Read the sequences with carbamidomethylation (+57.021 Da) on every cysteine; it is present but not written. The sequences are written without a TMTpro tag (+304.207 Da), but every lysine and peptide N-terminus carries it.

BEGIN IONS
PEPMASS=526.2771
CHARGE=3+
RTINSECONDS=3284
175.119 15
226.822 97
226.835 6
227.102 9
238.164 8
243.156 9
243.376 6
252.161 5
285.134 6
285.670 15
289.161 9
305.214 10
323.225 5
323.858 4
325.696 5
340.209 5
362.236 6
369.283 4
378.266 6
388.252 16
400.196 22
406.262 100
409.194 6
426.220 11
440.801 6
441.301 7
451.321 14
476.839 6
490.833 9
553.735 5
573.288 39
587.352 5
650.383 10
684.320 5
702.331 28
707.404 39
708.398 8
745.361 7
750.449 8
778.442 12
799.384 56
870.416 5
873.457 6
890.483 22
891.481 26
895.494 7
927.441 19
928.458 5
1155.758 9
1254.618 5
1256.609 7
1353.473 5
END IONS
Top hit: TPFGAPEFHNR (confident, 99%)
Modified residues: only the fixed ones
Monoisotopic mass: 1575.8119 Da
Precursor mass error: -1.5 ppm
Order taken from the database: P2-F3
Annotation: 406.26 (b1) | 799.38 (y6) | 573.29 (y4) | 707.40 (b4) | 702.33 (y5) | 400.20 (y6++) | 927.44 (y8) | 175.12 (y1) | 778.44 (b5) | 426.22 (y3) | 305.21 (cleaved tag) | 650.38 (b3) | 289.16 (y2) | 227.10 (internal PE) | 750.45 (a5) | 285.13 (internal FH) | 409.19 (y3-NH3) | 378.27 (a1) | 684.32 (y5-H2O) | 870.42 (y7)

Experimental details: Material from Bdellovibrio bacteriovorus HD100 was analysed. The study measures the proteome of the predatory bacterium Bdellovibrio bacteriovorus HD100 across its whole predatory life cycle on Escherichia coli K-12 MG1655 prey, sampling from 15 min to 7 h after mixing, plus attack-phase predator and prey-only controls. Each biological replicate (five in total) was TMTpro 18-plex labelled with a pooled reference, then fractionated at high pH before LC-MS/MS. Experimental condition: strain: HD100 and K-12 MG1655; material: cell pellet; genotype: wild type; medium: Ca/HEPES buffer. enzyme=trypsin. Instrument used: Orbitrap Fusion Lumos.